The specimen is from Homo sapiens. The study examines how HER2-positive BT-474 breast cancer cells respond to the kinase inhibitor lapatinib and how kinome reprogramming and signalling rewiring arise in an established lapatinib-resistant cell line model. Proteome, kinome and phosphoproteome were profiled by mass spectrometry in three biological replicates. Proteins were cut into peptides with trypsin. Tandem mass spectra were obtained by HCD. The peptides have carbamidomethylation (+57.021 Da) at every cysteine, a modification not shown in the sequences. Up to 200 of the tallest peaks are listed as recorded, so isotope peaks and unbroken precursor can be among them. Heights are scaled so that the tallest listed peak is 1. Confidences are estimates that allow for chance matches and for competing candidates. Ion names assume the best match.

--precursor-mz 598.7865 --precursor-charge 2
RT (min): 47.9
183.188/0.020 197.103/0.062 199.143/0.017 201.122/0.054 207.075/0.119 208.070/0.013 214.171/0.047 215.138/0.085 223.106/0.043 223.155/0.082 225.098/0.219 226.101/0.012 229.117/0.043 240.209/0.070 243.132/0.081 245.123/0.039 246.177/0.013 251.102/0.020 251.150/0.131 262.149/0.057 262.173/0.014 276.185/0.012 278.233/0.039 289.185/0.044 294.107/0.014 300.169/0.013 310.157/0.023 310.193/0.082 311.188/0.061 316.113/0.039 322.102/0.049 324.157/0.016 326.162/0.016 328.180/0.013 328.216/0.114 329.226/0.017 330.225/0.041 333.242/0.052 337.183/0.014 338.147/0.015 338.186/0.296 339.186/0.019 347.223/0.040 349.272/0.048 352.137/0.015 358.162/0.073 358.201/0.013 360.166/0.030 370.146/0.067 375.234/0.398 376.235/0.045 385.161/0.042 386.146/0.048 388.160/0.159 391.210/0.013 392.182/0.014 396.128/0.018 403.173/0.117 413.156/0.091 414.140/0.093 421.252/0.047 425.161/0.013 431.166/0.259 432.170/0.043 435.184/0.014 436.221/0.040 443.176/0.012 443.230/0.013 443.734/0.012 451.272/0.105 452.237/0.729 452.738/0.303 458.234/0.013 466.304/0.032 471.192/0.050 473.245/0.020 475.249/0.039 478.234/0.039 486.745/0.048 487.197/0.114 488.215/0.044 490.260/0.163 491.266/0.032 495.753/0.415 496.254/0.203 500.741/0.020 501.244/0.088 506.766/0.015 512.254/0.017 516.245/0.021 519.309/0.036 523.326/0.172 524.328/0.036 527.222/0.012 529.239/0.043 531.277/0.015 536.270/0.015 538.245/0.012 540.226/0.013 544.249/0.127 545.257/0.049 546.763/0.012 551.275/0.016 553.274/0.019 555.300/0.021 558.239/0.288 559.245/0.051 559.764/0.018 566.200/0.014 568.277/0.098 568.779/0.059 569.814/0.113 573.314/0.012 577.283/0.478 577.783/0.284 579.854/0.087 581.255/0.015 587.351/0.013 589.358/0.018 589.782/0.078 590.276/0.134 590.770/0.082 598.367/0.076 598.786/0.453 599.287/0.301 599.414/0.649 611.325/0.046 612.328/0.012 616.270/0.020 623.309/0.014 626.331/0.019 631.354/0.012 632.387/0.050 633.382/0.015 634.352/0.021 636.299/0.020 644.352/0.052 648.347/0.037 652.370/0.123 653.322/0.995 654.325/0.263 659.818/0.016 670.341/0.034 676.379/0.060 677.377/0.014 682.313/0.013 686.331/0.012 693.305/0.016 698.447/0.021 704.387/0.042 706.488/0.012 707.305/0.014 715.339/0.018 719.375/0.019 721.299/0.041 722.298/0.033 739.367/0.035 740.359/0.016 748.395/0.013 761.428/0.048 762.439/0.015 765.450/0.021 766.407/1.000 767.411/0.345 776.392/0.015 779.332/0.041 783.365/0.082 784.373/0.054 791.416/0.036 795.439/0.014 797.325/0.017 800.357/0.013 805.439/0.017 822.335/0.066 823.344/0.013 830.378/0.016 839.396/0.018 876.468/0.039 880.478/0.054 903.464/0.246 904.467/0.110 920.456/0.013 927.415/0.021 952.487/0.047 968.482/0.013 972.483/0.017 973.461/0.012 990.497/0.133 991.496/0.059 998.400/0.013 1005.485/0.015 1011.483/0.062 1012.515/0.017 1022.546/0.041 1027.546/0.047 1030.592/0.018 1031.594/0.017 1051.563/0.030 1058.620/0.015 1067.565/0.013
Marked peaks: internal SH-CO (197.103), internal LS (201.122), b1 (207.075), internal HL-CO (223.155), internal SH (225.098), internal SH iso1 (226.101), internal DL (229.117), y2-NH3 (245.123), internal HL (251.150), y2 (262.149), b2 (294.107), y3 (375.234), y3 iso1 (376.235), internal LYD (392.182), a3 (403.173), b3-H2O (413.156), b3 (431.166), b3 iso1 (432.170), y7-H2O++ (443.230), y7-H2O++ iso1 (443.734), y7++ (452.237), y7++ iso1 (452.738), y8-H2O++ (486.745), y4 (490.260), y4 iso1 (491.266), y8++ (495.753), y8++ iso1 (496.254), internal SHLY (501.244), internal HLYD (529.239), b4 (544.249), b4 iso1 (545.257), precursor-H2O++ (589.782), precursor-NH3++ (590.276), precursor++ (598.786), precursor++ iso1 (599.287), y5-NH3 (636.299), y5 (653.322), y5 iso1 (654.325), y6-H2O (748.395), y6 (766.407), y6 iso1 (767.411), b6 (822.335), b6 iso1 (823.344), y7 (903.464), y7 iso1 (904.467), y8-H2O (972.483), y8 (990.497), y8 iso1 (991.496)
Suggested sequence: [Carbamyl]-YSHLYDLSR (prob. 0.99)
Modifications: carbamylation on the N-terminus | Formula: C53H77N15O17 | Explained intensity: 54% | Observed mass: 1195.558 Da | Order not shown by the fragments: S8-R9